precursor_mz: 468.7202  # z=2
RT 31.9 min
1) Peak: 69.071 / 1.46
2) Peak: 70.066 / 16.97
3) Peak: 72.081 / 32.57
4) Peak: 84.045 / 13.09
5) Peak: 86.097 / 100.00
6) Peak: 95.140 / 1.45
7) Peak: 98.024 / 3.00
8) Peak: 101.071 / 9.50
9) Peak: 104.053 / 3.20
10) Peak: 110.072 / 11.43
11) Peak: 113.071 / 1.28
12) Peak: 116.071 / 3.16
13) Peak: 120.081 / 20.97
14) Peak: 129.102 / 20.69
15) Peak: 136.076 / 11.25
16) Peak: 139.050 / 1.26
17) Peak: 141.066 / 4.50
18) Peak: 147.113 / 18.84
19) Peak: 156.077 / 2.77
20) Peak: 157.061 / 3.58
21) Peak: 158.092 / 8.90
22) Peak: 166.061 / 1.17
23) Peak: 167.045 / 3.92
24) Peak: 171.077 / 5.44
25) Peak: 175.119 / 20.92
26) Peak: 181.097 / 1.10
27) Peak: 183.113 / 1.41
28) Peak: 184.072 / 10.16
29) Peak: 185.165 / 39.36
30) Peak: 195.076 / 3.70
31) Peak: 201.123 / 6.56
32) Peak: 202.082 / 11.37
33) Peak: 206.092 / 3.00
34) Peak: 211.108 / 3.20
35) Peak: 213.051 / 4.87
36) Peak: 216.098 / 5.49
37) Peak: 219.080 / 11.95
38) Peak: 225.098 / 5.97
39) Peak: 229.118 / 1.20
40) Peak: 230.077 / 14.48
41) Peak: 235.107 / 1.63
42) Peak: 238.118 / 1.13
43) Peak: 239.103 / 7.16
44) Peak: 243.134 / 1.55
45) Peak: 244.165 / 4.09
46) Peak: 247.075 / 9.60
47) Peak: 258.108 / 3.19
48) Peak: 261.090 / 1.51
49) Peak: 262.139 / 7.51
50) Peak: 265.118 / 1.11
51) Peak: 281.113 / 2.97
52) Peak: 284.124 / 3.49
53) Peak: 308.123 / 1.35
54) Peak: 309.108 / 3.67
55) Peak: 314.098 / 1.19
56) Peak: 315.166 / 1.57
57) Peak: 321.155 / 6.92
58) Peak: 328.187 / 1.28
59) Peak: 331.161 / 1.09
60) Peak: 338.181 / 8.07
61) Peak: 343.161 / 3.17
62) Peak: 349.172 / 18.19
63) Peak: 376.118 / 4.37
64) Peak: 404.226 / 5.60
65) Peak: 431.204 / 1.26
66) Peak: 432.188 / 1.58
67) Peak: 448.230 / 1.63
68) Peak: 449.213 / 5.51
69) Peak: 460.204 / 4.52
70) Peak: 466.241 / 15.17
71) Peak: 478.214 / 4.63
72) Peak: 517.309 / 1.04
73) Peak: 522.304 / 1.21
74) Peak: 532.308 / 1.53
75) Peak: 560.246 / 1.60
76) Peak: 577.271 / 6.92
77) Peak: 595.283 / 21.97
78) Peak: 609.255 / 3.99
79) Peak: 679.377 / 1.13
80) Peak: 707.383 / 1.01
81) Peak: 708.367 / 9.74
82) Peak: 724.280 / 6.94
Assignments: immonium L/I at 86.097 | a(2) at 185.165 | immonium V at 72.081 | y(1)-18 at 129.102 | y(1) at 147.113 | y(3) at 349.172 | immonium E-18 at 84.045 | y(2) at 262.139 | y(6) at 724.280 | y(4) at 478.214 | p-17^2 at 460.204 | internal-DME at 376.118 | y(5) at 609.255 | immonium M at 104.053 | b(3) at 328.187 | y(3)-18 at 331.161
Possible identities:
#1 LVDMESDK (confident)
Mods: none
Theoretical neutral mass: 935.4270 Da
Explained intensity: 44%
Bonds covered: 6 of 7
From protein: Protein GCN20 (GCN20, P43535)
Location: 335-342
Neutral mass: 935.426 Da
Order taken from the database: L1-V2

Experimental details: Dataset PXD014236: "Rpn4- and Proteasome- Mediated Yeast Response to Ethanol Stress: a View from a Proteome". Source organism: Saccharomyces cerevisiae. Peptides were generated by digestion with trypsin. Note that the instrument was Q Exactive HF.